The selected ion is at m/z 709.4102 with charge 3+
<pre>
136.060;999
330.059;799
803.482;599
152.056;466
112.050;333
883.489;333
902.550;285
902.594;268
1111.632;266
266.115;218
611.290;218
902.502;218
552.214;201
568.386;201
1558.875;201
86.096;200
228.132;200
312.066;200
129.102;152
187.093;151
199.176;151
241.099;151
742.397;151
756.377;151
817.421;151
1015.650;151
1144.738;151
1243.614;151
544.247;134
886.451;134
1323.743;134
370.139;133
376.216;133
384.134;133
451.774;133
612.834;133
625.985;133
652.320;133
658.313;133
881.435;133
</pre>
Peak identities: {"y3 +TQK": 376.216, "y8^2": 451.774, "b2 +(cam)-GI": 228.132, "b5 +IKV": 568.386, "b8 +GEE": 883.489, "b11^2 +VEI": 612.834, "b12 +V": 1323.743, "y1-H2O": 129.102, "y13-H2O^2": 742.397, "immonium L/I": 86.096}
Call: (cam)-GIIKVGEEVEIVGIKETQK
Posterior probability: 0.30
Also possible: nothing close
Precursor neutral mass: 2125.209 Da

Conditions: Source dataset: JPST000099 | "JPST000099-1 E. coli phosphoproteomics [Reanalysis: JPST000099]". Sample species: Escherichia coli. Experimental condition: extract: phosphopeptide enrichment. Protein digestion was performed with trypsin. Instrument: TripleTOF 5600.